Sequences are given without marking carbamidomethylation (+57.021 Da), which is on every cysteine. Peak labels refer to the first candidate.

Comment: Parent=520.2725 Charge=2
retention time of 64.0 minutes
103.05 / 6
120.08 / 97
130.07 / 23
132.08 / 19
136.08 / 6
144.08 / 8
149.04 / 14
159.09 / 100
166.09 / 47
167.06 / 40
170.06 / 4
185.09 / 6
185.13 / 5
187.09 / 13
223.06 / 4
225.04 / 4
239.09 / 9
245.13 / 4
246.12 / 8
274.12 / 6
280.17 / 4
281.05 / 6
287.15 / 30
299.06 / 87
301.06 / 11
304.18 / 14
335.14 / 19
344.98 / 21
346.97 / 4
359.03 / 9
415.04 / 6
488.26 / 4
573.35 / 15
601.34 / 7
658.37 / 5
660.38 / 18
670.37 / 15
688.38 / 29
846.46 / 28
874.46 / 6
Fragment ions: imm(F) (120.08) | imm(W) (159.09) | y1 (166.09) | PS internal (185.09) | SW-CO internal (246.12) | SW internal (274.12) | b2-NH3 (287.15) | b2 (304.18) | b4 (488.26) | a5 (573.35) | b5 (601.34) | a6 (660.38) | b6-H2O (670.37) | b6 (688.38) | a7 (846.46) | b7 (874.46)
Match: FRPSLSWF, confident, 99%
Mods: none
Molecular formula: C52H70N12O11
Matched intensity: 57%
Source protein: Photosystem I P700 chlorophyll a apoprotein A2 (psaB, Q31LJ1)
Position in protein: 161-168
Protein's organism: Synechococcus elongatus
Cleavage: one end was not made by the enzyme

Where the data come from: The sample under study is from Synechococcus elongatus PCC 7942 = FACHB-805. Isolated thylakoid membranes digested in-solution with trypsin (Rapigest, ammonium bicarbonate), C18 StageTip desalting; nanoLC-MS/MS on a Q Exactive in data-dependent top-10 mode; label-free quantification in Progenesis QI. Conditions of this sample: strain: PCC 7942; material: isolated thylakoid membranes; genotype: wild type; medium: BG11; treatment: growth light (40 µmol photons m-2 s-1); time: 14 days. enzyme=trypsin. Acquired on Q Exactive.